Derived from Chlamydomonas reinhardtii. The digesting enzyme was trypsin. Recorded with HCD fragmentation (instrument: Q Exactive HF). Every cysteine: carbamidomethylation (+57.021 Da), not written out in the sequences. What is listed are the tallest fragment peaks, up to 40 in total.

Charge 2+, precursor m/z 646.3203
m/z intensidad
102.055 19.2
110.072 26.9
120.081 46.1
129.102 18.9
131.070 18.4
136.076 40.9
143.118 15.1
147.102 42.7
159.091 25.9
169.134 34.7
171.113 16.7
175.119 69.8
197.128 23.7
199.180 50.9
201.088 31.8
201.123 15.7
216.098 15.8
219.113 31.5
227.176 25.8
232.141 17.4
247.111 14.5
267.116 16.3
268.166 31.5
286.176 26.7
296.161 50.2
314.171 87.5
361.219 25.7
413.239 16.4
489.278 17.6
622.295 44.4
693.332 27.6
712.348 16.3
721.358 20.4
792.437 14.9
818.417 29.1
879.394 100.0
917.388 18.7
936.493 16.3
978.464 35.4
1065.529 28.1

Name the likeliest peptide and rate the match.
- [Acetyl]-GTLVGESTSWGR, 99%

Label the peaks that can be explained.
102.055 imm E; 159.091 imm W; 175.119 y1; 201.088 b2; 232.141 y2; 286.176 a3; 296.161 b3-H2O; 314.171 b3; 413.239 b4; 693.332 y6; 879.394 y8; 978.464 y9

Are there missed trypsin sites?
Missed cleavages: none.

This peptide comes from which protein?
Cyclic nucleotide-binding domain-containing protein (CHLRE_01g069837v5, A0A2K3E8I9), residues 2 to 13.

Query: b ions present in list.
b2, b3 and b4.